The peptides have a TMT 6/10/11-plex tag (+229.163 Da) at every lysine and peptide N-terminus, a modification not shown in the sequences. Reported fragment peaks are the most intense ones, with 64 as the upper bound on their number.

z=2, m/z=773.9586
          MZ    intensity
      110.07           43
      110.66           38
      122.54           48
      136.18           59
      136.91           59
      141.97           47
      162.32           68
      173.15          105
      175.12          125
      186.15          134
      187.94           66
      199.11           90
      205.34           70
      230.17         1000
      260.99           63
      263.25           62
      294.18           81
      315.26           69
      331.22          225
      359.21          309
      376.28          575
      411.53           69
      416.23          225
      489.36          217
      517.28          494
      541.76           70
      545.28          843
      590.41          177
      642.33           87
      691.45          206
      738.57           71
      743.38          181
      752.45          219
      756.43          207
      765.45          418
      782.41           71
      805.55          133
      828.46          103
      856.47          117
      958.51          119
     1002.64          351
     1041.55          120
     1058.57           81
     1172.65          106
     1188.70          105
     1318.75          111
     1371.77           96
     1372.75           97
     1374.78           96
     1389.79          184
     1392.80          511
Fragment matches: 376.28 [y1], 489.36 [y2], 590.41 [y3], 691.45 [y4], 1002.64 [y7], 1188.70 [y9], 359.21 [b1], 416.23 [b2], 545.28 [b3], 642.33 [b4], 743.38 [b5], 856.47 [b6], 331.22 [a1], 517.28 [a3], 828.46 [a6], 765.45 [precursor-NH3^2], 199.11 [internal PT], 230.17 [intact tag]
Putative peptide: EGEPTLTTLK (prob. 99%)
Mods: only the fixed ones | Formula: C63[13C]8H121N13[15N]2O22 | Precursor error: +0.4 ppm | Explained intensity: 62% | Cleavages seen: 9 of 9 | Precursor neutral mass: 1545.903 Da

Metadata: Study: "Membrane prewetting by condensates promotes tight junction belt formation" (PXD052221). Species of origin: Canis lupus familiaris. Conditions of this sample: strain: MDCK-II. The protein sample was treated with trypsin for digestion. Acquired on Orbitrap Fusion Lumos.